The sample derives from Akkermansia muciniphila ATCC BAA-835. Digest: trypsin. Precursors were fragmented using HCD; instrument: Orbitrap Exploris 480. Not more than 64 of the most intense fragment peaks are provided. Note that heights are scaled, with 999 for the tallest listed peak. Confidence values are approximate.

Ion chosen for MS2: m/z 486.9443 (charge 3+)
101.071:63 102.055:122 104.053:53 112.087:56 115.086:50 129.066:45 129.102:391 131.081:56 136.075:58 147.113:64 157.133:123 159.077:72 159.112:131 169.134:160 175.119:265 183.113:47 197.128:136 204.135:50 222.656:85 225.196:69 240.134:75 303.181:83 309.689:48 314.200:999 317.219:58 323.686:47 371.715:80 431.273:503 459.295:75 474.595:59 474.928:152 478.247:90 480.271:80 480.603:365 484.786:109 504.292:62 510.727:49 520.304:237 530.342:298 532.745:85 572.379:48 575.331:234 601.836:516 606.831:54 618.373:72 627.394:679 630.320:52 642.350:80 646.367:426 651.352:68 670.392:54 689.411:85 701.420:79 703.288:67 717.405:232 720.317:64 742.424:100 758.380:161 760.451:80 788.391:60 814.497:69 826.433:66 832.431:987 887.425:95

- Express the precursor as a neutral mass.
  1457.811 Da, found by subtracting 1.00728 from the m/z and multiplying the difference by 3.

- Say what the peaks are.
  y1+ +R = 175.119; y2+ +Q = 303.181; y3+ +K = 431.273; y4+ +V = 530.342; y5+ +P = 627.394; y5++ = 314.200; y6+ +D = 742.424; y6++ = 371.715; b4+ = 504.292; b5+ +A = 575.331; b6+ +A = 646.367; b6++ = 323.686; b7+ +A = 717.405; b8+ +D = 832.431; a6+ = 618.373; a7+ = 689.411; int PV-CO = 169.134; int PV = 197.128; imm(Q) = 101.071; imm(R-NH3) = 112.087; imm(Y) = 136.075

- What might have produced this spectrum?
  YRIAAAADPVKQR, confident, 99%